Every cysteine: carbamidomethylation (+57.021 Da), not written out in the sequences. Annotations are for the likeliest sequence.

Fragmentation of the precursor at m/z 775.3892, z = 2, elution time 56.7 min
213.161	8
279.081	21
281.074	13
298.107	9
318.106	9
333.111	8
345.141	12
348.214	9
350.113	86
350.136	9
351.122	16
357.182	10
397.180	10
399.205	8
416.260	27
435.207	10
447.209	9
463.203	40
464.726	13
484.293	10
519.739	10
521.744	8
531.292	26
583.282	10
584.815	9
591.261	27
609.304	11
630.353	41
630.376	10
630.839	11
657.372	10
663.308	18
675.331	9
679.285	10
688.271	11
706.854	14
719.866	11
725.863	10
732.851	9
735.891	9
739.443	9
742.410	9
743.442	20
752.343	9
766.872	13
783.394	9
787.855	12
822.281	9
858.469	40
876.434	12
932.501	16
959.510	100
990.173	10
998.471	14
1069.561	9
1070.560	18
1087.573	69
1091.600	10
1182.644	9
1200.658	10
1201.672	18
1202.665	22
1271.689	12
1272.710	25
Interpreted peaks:
213.161 int(IV)
279.081 b2
345.141 int(QTD)
350.113 b3
399.205 b4-64
416.260 y3
435.207 a4
463.203 b4
531.292 y4
591.261 b5
630.353 y5
743.442 y6
766.872 p-17^2+
858.469 y7
959.510 y8
1069.561 y9-18
1070.560 y9-17
1087.573 y9
1182.644 y10-18
1200.658 y10
1271.689 y11
Suggested sequence: M[Oxidation]MALQTDIVDLQR
Reliability: 0.70
Runners-up: MM[Oxidation]ALQTDIVDLQR, 0.30
From protein: Inhibitor of nuclear factor kappa-B kinase subunit beta (IKBKB, O14920); Location: 537-549; Observed mass: 1548.764 Da

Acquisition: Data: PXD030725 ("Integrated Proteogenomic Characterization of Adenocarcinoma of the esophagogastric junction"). Sampled organism(s): Homo sapiens. Recorded for this sample: material: esophagogastric junction tissue. Digestion enzyme: trypsin. Spectrometer: autoflex.